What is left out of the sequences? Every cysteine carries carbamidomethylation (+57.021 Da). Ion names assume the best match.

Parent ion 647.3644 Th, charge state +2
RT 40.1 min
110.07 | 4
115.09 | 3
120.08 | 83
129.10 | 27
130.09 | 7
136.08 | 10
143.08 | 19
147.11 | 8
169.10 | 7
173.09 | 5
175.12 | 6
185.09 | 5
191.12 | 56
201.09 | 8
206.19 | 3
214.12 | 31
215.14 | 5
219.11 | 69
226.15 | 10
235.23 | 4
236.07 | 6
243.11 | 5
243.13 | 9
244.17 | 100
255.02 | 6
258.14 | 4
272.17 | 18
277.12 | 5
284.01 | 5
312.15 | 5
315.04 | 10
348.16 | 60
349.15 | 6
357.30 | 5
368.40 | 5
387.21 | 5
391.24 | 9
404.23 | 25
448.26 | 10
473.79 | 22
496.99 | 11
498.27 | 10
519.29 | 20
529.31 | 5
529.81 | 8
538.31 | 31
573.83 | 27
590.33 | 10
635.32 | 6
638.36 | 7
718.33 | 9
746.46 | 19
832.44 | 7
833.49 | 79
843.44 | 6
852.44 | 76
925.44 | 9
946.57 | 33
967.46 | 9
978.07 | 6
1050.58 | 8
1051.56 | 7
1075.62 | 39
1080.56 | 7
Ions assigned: immonium F 120.08; y1-H2O 129.10; y1-NH3 130.09; y1 147.11; internal-AE-CO 173.09; a2 191.12; internal-AE 201.09; internal-EL-CO 215.14; b2 219.11; y2-H2O 226.15; internal-EL 243.13; y2 244.17; b3 348.16; y3 391.24; internal-KAGF 404.23; y4 448.26; y9^2 473.79; y5 519.29; y10-H2O^2 529.31; y10^2 538.31; y11^2 573.83; prec-H2O^2 638.36; y7 746.46; y8 833.49; y9 946.57; y10 1075.62
Peptide: FAELSVKAGFPK
Assignment confidence: high, 99%
Alternatives: nothing close
Chemical formula: C62H96N14O16
Precursor error: +1.1 ppm
Intensity explained: 68%
Protein match: Mitochondrial 10-formyltetrahydrofolate dehydrogenase (ALDH1L2, Q3SY69)
Residues: 630-641
Organism: Homo sapiens
Residues whose order the peaks leave open: V6-K7

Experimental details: Species of origin: Homo sapiens. Protein digestion was performed with trypsin. Peptide fragmentation: HCD.